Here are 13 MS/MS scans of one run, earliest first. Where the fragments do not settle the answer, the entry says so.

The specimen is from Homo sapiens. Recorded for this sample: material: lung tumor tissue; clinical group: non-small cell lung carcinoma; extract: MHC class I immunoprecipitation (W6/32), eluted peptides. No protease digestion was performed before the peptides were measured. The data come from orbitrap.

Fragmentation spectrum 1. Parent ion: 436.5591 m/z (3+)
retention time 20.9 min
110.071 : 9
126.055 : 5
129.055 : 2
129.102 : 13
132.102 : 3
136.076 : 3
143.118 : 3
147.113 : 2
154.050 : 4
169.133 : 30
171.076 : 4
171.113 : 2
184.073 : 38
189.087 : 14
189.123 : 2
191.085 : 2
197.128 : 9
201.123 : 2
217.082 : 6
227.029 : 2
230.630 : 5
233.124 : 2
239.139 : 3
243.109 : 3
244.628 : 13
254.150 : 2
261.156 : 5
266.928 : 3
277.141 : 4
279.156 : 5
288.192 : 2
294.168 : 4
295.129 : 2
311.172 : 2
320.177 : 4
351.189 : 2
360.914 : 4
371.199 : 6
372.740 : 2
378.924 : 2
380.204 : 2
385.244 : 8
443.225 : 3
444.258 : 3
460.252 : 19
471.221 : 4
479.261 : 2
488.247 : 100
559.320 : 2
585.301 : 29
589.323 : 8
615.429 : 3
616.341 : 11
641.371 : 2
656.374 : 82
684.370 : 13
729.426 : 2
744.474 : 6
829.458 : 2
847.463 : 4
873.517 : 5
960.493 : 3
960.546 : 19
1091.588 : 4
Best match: SEMSEEKRAKL - 90%
Mass error: +0.3 ppm | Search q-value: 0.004 | Measured neutral mass: 1306.655 Da
Annotated peaks: 132.102 y1, 189.087 a2, 217.082 b2, 372.740 y6^2+, 615.429 y5, 744.474 y6, 873.517 y7, 960.546 y8, 1091.588 y9
Probably mixed in: HRGHPVGL (2+, m/z 436.75): 189.123 y2, 288.192 y3, 294.168 b2, 351.189 b3, 385.244 y4, 488.247 b4, 585.301 b5, 684.370 b6

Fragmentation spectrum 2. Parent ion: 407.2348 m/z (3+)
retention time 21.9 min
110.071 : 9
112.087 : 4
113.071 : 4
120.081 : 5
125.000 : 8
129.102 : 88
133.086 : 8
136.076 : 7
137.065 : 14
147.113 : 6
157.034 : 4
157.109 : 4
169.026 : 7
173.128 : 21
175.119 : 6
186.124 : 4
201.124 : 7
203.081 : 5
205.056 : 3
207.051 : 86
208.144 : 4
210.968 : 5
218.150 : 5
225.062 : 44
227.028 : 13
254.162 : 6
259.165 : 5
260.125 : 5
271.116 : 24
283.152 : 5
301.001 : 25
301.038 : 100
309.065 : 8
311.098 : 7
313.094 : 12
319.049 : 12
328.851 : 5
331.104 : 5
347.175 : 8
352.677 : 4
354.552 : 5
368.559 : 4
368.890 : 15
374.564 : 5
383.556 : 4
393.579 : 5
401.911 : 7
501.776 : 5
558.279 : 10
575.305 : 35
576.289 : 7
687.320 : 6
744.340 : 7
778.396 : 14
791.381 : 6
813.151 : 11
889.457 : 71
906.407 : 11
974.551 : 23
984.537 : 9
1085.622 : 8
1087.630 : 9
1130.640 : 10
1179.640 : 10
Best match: RRFDEGKLKA - 99%
Mass error: -0.6 ppm | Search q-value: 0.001 | Measured neutral mass: 1218.683 Da
Annotated peaks: 112.087 imm. R-NH3, 120.081 imm. F, 157.109 b2^2+, 201.124 y2-NH3, 218.150 y2, 352.677 b5^2+, 501.776 b8^2+, 558.279 b4-NH3, 575.305 b4, 687.320 b5-NH3, 744.340 b6-NH3, 889.457 b7, 984.537 b8-H2O, 1130.640 b9

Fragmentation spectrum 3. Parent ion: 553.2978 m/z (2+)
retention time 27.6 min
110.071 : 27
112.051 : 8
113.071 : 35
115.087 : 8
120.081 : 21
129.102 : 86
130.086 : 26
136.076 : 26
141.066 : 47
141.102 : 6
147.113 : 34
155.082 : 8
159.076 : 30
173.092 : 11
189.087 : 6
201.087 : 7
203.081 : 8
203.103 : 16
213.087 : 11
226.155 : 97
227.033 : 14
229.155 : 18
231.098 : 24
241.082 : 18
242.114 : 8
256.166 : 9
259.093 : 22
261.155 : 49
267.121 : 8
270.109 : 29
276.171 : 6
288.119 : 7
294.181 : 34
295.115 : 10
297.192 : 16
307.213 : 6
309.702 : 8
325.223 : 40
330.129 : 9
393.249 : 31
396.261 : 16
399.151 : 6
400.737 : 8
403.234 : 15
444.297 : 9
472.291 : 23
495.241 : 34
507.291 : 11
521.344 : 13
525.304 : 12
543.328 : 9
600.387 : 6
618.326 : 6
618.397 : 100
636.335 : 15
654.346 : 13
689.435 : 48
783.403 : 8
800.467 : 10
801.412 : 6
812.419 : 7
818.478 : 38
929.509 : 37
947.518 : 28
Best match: GTEEAPKVFK - 99%
Mass error: -0.4 ppm | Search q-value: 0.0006 | Measured neutral mass: 1104.581 Da
Annotated peaks: 120.081 imm. F, 129.102 y1-H2O, 130.086 y1-NH3, 141.066 b2-H2O, 147.113 y1, 159.076 b2, 173.092 int. EA-CO, 201.087 int. EA, 203.103 int. TE-CO, 213.087 int. TE-H2O, 226.155 int. PK, 231.098 int. TE, 241.082 int. EE-H2O, 259.093 int. EE, 270.109 b3-H2O, 276.171 y2-H2O, 288.119 b3, 294.181 y2, 297.192 int. APK, 309.702 y5^2+, 325.223 int. PKV, 330.129 int. EEA, 393.249 y3, 396.261 int. APKV, 399.151 b4-H2O, 400.737 y7-H2O^2+, 472.291 int. PKVF, 521.344 y4, 618.397 y5, 689.435 y6, 800.467 y7-H2O, 812.419 b8, 818.478 y7, 929.509 y8-H2O, 947.518 y8

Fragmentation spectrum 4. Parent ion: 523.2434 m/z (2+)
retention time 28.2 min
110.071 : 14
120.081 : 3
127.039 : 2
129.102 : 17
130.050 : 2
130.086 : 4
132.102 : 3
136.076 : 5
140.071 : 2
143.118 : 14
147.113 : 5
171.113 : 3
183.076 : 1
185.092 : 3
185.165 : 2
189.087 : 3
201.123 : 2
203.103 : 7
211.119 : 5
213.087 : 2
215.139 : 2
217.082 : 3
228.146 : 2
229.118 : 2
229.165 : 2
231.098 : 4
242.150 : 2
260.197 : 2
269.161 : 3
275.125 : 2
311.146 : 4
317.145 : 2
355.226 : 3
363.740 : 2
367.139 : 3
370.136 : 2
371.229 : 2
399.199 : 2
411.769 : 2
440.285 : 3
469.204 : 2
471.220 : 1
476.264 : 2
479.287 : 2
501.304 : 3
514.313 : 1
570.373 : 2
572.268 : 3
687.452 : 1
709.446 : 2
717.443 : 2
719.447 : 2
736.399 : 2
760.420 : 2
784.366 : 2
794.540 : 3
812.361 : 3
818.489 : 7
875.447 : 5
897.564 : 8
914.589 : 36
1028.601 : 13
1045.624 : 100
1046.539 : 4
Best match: TESGVTSDHL - 90%
Mass error: -0.1 ppm | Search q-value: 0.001 | Measured neutral mass: 1044.472 Da
Annotated peaks: 110.071 imm. H, 132.102 y1, 203.103 a2, 213.087 b2-H2O, 231.098 b2, 269.161 y2, 471.220 y4, 572.268 y5
Probably mixed in: ARTLKRLGM (2+, m/z 523.32): 228.146 b2, 476.264 y4, 570.373 b5, 717.443 y6, 818.489 y7

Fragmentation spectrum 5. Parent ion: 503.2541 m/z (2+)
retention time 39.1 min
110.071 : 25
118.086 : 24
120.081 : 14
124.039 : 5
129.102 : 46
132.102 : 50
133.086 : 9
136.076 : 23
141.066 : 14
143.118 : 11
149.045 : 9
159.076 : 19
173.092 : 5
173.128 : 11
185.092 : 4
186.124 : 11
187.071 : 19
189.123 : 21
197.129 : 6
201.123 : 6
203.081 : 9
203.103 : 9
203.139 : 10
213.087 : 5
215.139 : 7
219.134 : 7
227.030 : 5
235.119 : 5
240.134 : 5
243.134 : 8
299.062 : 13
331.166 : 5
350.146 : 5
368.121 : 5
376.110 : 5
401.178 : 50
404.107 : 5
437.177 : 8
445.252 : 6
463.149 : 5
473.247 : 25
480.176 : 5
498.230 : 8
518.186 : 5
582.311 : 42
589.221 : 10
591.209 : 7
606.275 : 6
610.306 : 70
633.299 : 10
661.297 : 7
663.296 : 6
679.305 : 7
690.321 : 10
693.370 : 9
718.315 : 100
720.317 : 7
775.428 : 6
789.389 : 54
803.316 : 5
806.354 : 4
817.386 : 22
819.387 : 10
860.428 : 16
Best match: REDPYGVAV - 95%
Mass error: +0.9 ppm | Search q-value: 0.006 | Measured neutral mass: 1004.494 Da
Annotated peaks: 118.086 y1, 136.076 imm. Y, 189.123 y2, 401.178 b3, 498.230 b4, 633.299 a5, 661.297 b5, 690.321 a6, 718.315 b6, 789.389 a7, 817.386 b7

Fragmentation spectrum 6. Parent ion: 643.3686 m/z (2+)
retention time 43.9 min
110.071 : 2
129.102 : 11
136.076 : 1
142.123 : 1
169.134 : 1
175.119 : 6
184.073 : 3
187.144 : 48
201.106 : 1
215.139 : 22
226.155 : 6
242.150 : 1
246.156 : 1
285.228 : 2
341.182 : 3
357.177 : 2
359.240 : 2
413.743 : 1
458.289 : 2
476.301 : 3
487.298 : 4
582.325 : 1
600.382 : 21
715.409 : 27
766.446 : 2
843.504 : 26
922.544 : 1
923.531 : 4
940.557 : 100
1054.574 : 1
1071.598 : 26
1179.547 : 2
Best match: TIMPKDIQLAR - 99%
Mass error: +0.2 ppm | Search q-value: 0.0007 | Measured neutral mass: 1284.723 Da
Annotated peaks: 175.119 y1, 187.144 a2, 215.139 b2, 226.155 int. PK, 242.150 int. IQ, 246.156 y2, 341.182 int. PKD, 357.177 int. DIQ, 359.240 y3, 413.743 y7-NH3^2+, 487.298 y4, 582.325 int. PKDIQ, 600.382 y5, 715.409 y6, 843.504 y7, 922.544 y8-H2O, 923.531 y8-NH3, 940.557 y8, 1054.574 y9-NH3, 1071.598 y9

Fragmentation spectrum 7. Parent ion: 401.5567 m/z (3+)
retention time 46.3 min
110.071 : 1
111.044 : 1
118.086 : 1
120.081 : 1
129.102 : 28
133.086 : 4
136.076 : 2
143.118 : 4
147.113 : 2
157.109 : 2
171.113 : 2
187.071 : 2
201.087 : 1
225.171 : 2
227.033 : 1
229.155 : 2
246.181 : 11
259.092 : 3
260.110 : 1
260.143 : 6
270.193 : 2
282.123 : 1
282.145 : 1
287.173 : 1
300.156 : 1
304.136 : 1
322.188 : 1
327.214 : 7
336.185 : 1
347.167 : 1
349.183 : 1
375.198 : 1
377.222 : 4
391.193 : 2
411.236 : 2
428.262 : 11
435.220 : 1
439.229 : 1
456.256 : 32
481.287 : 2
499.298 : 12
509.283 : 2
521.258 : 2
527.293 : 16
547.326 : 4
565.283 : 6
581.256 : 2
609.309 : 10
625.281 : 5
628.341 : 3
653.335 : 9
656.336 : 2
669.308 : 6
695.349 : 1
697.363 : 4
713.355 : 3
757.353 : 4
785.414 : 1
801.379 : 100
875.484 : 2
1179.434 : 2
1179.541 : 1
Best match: RLGEAEGLMKV - 99%
Mass error: -0.5 ppm | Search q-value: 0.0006 | Measured neutral mass: 1201.648 Da
Annotated peaks: 118.086 y1, 229.155 y2-NH3, 246.181 y2, 270.193 b2, 282.145 int. LGE-H2O, 300.156 int. LGE, 327.214 b3, 377.222 y3, 428.262 a4, 439.229 b4-NH3, 456.256 b4, 499.298 a5, 509.283 b5-H2O, 527.293 b5, 547.326 y5, 628.341 a6, 656.336 b6, 695.349 b7-H2O, 713.355 b7

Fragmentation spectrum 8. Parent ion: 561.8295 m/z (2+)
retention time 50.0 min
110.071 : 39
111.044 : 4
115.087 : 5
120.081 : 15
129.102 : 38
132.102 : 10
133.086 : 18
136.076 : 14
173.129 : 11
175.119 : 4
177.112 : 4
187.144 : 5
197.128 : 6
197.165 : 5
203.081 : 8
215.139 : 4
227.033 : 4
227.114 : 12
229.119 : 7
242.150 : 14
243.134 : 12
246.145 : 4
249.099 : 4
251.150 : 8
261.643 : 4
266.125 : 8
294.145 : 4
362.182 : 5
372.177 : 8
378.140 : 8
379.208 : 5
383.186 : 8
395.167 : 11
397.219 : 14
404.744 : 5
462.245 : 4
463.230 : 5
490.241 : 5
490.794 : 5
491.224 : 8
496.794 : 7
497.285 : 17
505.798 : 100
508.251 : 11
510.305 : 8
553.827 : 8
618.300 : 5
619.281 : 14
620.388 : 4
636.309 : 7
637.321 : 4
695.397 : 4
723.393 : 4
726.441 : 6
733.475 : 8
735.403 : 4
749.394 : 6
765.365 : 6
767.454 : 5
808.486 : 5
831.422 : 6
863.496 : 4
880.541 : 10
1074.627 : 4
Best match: KLEEIIHQI - 85%
Mass error: -0.0 ppm | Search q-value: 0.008 | Measured neutral mass: 1121.644 Da
Annotated peaks: 110.071 imm. H, 132.102 y1, 242.150 y2-H2O, 243.134 y2-NH3, 379.208 y3-H2O, 397.219 y3, 510.305 y4, 726.441 b6, 735.403 y6-NH3, 863.496 b7

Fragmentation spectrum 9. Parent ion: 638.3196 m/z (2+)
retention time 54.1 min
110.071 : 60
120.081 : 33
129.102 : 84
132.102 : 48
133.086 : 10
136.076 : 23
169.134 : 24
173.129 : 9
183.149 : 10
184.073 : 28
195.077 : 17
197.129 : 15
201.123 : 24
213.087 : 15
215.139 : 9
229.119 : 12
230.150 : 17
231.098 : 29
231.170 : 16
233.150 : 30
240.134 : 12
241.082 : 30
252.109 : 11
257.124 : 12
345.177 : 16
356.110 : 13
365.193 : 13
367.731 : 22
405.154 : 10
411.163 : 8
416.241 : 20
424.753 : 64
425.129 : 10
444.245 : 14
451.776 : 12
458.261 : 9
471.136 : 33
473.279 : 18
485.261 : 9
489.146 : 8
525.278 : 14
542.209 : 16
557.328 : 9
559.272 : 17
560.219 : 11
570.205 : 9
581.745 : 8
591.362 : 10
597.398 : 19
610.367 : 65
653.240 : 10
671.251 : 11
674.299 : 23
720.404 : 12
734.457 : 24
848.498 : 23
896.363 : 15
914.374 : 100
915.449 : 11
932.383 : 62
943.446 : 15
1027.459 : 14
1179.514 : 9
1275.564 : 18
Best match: EEDDVTKDIVL - 90%
Mass error: +0.4 ppm | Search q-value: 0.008 | Measured neutral mass: 1274.625 Da
Annotated peaks: 132.102 y1, 231.098 a2, 231.170 y2, 241.082 b2-H2O, 345.177 int. TKD, 356.110 b3-H2O, 444.245 int. DVTK, 458.261 int. TKDI, 471.136 b4-H2O, 489.146 b4, 570.205 b5-H2O, 671.251 b6-H2O, 914.374 b8-H2O, 932.383 b8, 1027.459 b9-H2O

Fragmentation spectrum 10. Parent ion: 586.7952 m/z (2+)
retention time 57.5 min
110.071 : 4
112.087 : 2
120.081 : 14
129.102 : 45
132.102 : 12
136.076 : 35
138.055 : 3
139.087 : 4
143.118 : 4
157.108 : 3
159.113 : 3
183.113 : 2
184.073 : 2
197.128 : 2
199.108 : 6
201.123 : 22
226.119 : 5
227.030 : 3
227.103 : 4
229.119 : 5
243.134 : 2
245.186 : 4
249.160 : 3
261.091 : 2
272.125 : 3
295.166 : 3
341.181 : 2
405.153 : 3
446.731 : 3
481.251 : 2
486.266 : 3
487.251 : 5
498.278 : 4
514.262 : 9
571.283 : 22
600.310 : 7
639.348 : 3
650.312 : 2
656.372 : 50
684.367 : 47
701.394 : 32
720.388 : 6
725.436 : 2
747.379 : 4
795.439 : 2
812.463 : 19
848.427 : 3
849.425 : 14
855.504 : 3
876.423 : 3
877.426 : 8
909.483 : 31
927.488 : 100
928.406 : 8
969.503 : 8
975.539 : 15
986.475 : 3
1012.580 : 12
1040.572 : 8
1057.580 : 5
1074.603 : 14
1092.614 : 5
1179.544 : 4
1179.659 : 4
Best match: KETQYYDIL - 70%
Measured neutral mass: 1171.576 Da
Annotated peaks: 132.102 y1, 136.076 imm. Y, 245.186 y2, 341.181 b3-H2O, 487.251 b4, 650.312 b5, 928.406 b7
Probably mixed in: REVEGLKDLL (2+, m/z 586.34): 514.262 b4, 571.283 b5, 684.367 b6, 812.463 b7, 927.488 b8, 1040.572 b9

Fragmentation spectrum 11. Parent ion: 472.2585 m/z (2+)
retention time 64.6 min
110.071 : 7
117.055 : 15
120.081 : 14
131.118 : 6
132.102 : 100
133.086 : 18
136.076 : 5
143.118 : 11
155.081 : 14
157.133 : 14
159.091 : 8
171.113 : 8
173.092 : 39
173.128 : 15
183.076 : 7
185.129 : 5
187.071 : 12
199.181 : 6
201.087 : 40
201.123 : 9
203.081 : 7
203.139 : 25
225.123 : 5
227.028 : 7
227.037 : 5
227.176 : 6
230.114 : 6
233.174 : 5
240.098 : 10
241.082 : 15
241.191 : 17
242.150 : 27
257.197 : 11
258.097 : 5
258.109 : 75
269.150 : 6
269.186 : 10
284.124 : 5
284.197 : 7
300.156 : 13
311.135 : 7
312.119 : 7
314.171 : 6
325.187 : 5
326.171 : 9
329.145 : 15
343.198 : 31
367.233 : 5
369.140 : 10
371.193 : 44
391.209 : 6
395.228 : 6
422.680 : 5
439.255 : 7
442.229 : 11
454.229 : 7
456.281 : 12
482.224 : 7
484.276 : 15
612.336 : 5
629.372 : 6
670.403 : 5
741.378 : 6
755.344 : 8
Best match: AEGLLQEAL - 90%
Mass error: +0.2 ppm | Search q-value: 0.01 | Measured neutral mass: 942.502 Da
Annotated peaks: 132.102 y1, 143.118 int. GL-CO, 171.113 int. GL, 173.092 a2, 183.076 b2-H2O, 185.129 y2-H2O, 187.071 int. EG, 199.181 int. LL-CO, 201.087 b2, 203.139 y2, 227.176 int. LL, 230.114 a3, 240.098 b3-H2O, 242.150 int. LQ, 258.109 b3, 284.197 int. GLL, 300.156 int. EGL, 311.135 int. QEA-H2O, 314.171 y3-H2O, 329.145 int. QEA, 343.198 a4, 371.193 b4, 442.229 y4-H2O, 456.281 a5, 484.276 b5, 612.336 b6, 741.378 b7

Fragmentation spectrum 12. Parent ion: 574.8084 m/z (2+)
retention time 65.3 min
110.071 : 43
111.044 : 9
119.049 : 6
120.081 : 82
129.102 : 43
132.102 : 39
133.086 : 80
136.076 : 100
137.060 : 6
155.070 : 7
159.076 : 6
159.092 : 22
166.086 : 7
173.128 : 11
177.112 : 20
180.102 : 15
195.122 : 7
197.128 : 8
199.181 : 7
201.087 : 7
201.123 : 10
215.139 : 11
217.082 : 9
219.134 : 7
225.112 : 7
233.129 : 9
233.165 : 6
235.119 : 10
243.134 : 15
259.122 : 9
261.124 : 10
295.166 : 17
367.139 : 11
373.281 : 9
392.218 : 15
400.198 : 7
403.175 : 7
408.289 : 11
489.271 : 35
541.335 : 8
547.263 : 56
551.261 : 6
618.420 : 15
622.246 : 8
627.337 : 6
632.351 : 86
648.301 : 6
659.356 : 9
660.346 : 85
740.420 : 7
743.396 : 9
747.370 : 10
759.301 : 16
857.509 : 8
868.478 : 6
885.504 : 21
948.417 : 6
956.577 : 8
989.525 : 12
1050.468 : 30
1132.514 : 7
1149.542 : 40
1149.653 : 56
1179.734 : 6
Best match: REFNIPPYL - 99%
Mass error: -0.3 ppm | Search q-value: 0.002 | Measured neutral mass: 1147.602 Da
Annotated peaks: 120.081 imm. F, 132.102 y1, 136.076 imm. Y, 295.166 y2, 392.218 y3, 489.271 y4, 547.263 b4, 632.351 a5, 660.346 b5

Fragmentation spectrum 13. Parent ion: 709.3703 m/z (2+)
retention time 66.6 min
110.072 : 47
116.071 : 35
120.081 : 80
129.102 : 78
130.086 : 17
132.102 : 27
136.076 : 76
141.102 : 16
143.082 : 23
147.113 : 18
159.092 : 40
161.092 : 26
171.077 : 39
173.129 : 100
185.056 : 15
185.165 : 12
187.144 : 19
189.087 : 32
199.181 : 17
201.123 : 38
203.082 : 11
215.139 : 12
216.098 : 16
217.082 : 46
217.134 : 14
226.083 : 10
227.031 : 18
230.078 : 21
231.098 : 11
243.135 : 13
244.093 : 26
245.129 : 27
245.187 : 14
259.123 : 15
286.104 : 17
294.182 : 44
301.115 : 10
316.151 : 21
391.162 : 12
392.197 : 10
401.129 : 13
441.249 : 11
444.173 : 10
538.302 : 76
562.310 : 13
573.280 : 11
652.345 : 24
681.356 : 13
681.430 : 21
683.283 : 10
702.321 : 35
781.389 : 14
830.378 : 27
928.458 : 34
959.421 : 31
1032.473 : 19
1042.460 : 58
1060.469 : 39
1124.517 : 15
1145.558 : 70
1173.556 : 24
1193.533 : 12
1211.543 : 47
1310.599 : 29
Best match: REWTEQETLLL - 99%
Mass error: +0.8 ppm | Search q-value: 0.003 | Measured neutral mass: 1416.726 Da
Annotated peaks: 132.102 y1, 159.092 imm. W, 245.187 y2, 573.280 b4, 702.321 b5, 830.378 b6, 959.421 b7, 1032.473 a8, 1042.460 b8-H2O, 1060.469 b8, 1145.558 a9, 1173.556 b9
Probably mixed in: STDNAFENPFFK (2+, m/z 708.83): 147.113 y1, 189.087 b2, 294.182 y2, 441.249 y3, 538.302 y4, 652.345 y5, 781.389 y6, 928.458 y7